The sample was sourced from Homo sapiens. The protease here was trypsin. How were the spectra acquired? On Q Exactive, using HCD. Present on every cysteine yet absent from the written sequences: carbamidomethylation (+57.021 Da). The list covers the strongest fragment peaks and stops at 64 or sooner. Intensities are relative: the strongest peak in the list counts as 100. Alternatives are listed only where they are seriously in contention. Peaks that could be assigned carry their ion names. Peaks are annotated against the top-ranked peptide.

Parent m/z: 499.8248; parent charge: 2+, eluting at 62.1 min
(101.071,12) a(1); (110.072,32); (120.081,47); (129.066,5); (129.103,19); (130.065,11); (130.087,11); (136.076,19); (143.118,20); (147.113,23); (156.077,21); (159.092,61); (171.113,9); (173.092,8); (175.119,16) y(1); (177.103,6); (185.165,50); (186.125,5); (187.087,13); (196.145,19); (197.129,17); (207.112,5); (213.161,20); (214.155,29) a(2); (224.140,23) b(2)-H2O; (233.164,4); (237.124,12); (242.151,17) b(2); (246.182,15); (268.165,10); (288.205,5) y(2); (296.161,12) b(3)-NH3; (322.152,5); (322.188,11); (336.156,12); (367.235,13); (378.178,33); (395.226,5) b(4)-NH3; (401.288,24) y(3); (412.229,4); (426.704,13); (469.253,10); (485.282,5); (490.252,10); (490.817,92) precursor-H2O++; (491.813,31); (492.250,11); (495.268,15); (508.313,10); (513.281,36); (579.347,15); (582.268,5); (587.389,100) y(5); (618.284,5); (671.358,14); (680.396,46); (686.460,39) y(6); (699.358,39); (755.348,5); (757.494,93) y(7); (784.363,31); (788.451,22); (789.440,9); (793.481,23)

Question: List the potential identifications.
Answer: QLAVSVILR [99%]

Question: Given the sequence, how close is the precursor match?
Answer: m/z (calc) = 499.8215; error = +6.6 ppm.

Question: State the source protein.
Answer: Alpha-fetoprotein (AFP, P02771), residues 364 to 372.

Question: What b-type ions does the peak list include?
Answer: b2.

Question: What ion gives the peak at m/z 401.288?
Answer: m/z 401.288: y(3), the last 3 residues (ILR), charge 1+.